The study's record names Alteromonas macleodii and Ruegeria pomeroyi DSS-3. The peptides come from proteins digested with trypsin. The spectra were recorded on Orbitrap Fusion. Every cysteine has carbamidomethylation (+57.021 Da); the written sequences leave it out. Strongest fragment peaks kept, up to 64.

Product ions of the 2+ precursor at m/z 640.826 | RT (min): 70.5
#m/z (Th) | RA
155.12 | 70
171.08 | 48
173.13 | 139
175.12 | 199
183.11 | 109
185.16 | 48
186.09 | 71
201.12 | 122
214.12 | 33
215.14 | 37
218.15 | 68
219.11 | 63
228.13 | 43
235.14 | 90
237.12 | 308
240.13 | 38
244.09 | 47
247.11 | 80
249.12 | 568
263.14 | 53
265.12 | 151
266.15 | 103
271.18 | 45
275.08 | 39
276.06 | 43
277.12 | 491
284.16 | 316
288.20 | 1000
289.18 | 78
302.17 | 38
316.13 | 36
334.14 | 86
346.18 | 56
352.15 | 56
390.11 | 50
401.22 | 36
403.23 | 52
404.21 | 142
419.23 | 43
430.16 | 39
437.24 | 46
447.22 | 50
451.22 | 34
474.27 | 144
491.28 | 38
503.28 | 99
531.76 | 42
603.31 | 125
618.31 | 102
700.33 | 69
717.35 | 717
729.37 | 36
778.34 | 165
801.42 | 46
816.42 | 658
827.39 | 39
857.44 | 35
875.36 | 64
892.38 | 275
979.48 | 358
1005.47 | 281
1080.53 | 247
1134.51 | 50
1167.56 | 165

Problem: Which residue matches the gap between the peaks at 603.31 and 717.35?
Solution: The distance between the peaks is 114.04, which fits the residue mass of asparagine (N), 114.04.

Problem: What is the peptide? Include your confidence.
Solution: LSTYVNEADIR
Estimated probability: 99%
Other possibilities: none found

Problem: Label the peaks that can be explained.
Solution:
173.13 a_2
175.12 y_1
183.11 b_2-H2O
201.12 b_2
214.12 internal VN
235.14 internal YV-CO
237.12 internal TY-CO
244.09 internal NE
247.11 internal TY-H2O
263.14 internal YV
265.12 internal TY
271.18 y_2-NH3
284.16 b_3-H2O
288.20 y_2
302.17 b_3
334.14 internal STY-H2O
352.15 internal STY
403.23 y_3
430.16 internal NEAD
447.22 b_4-H2O
451.22 internal STYV
474.27 y_4
531.76 y_9-H2O²⁺
603.31 y_5
700.33 y_6-NH3
717.35 y_6
816.42 y_7
979.48 y_8
1080.53 y_9
1167.56 y_10
Another precursor seems to contribute: FELNCDVDAAK/2 at m/z 641.29, with y_2 218.15, b_2 277.12, y_3 289.18, y_4 404.21, y_5 503.28, y_6 618.31, y_7 778.34, y_8 892.38, y_9 1005.47, y_10 1134.51